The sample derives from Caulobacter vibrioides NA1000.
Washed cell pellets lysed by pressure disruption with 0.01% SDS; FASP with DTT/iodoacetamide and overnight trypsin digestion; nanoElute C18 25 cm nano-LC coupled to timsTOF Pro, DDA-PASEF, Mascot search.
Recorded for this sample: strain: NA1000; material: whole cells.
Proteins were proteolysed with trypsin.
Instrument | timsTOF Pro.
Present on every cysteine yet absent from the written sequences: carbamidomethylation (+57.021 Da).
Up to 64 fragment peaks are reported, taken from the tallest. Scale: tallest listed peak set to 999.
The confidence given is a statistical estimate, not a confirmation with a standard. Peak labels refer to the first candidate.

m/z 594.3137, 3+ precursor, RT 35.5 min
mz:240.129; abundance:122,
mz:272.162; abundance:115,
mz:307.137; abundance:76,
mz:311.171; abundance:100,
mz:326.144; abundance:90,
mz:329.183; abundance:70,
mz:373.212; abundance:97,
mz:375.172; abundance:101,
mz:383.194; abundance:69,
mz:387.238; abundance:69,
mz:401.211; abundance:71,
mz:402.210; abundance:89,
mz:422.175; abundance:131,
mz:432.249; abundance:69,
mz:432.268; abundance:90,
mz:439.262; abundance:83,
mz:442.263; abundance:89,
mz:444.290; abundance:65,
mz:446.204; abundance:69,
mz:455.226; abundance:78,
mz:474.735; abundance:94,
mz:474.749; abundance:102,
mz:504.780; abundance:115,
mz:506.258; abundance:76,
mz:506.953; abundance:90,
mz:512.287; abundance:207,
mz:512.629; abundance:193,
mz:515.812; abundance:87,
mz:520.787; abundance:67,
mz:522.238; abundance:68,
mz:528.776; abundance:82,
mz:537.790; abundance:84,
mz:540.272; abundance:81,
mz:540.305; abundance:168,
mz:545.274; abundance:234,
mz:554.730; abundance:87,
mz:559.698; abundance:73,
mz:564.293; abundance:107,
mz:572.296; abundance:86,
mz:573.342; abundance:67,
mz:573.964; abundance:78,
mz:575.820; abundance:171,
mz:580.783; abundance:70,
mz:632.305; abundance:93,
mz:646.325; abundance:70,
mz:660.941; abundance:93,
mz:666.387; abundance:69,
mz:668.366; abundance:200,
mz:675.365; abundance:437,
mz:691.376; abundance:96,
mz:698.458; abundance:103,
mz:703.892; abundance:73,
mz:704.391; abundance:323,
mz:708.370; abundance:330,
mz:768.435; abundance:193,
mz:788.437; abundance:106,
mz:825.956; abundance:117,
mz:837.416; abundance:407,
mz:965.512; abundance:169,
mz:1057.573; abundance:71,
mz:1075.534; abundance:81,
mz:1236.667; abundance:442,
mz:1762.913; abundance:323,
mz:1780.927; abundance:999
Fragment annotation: 272.162 internal SAL | 329.183 internal AVSA | 375.172 b3 | 432.249 y4 | 446.204 b4 | 474.749 y8-NH3(2+) | 528.776 b10-NH3(2+) | 545.274 b5 | 632.305 b6 | 668.366 y12(2+) | 703.892 y13(2+) | 708.370 y6 | 837.416 y7 | 965.512 y8 | 1236.667 y11 | 1780.927 precursor
Match: MDKAVSALKEEFGSLR (almost certain, 99%)
Modifications: none
Formula: C77H129N21O25S
Mass error: +0.2 ppm
Bond coverage: 8 of 15
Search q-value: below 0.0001
From protein: Ribosome-recycling factor (frr, B8GWS0)
Protein positions: 16-31
Observed mass: 1779.919 Da
Order not shown by the fragments: M1-K3, A7-L8, E11-F12, G13-R16